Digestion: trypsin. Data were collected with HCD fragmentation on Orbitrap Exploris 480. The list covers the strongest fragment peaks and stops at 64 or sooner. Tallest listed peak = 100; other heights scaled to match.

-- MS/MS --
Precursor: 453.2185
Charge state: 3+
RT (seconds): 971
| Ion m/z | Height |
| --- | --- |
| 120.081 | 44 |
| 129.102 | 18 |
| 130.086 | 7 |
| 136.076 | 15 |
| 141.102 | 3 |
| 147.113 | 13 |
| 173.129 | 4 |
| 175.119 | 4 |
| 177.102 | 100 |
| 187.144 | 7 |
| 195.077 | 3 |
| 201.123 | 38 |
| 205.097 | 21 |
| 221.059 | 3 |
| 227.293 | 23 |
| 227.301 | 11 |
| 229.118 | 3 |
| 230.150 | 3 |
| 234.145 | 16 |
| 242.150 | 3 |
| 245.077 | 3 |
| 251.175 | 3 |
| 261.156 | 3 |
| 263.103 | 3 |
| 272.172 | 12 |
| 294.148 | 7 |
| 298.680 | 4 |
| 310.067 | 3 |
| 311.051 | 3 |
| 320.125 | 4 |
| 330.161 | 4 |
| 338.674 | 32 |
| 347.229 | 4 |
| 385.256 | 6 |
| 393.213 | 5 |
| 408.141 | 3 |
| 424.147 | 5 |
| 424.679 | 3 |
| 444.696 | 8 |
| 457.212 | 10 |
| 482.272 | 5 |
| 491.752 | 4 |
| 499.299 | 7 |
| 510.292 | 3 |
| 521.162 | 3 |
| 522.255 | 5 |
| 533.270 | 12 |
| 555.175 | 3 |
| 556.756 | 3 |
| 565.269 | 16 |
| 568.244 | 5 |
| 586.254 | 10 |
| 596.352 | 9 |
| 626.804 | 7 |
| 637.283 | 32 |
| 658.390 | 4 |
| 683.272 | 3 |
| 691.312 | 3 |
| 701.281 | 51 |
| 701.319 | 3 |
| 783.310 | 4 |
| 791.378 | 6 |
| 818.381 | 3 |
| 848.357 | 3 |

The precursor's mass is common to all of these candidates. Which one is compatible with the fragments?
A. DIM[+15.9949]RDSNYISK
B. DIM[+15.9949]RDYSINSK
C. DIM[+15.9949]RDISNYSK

Which one? A, DIM[+15.9949]RDSNYISK.

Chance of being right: 0.99
Identified fragments:
m/z 147.113: y1 +K
m/z 234.145: y2 +S
m/z 347.229: y3 +I
m/z 510.292: y4 +Y
m/z 491.752: y8 2+
m/z 565.269: y9 2+ +M[+15.9949]
m/z 229.118: b2 +DI
m/z 848.357: b7
m/z 424.679: b7 2+
m/z 129.102: y1-H2O
m/z 130.086: y1-NH3
m/z 533.270: y9-CH4SO 2+
m/z 556.756: y9-NH3 2+
m/z 201.123: a2
m/z 136.076: Imm-Y
Another precursor seems to contribute: GFDEYM[+15.9949]K (2+, m/z 453.19): b2 205.097, y2 294.148, b3 320.125, y3 457.212, y4 586.254, y5 701.281